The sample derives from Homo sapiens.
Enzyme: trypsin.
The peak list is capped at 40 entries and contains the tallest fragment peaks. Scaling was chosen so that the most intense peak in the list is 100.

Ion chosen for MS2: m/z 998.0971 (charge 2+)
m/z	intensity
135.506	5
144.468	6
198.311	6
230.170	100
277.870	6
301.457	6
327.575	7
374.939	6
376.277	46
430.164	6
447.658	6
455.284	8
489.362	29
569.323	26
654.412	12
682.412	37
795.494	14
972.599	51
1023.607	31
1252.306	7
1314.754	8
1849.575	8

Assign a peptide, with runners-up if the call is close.
(tmt)-PQNLLLDPDTAVLK(tmt) - 99%

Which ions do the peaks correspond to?
376.28  y1
489.36  y2
972.60  y7
455.28  b2
569.32  b3
682.41  b4
795.49  b5
1023.61  b7
654.41  a4
230.17  tag ion

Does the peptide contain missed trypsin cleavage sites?
Missed cleavages: none.

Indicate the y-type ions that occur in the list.
y1, y2 and y7.

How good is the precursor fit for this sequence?
By calculation the m/z is 998.0982, which means an error of -1.1 ppm.

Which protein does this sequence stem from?
Glycogen synthase kinase-3 beta (GSK3B, P49841), residues 184 to 197.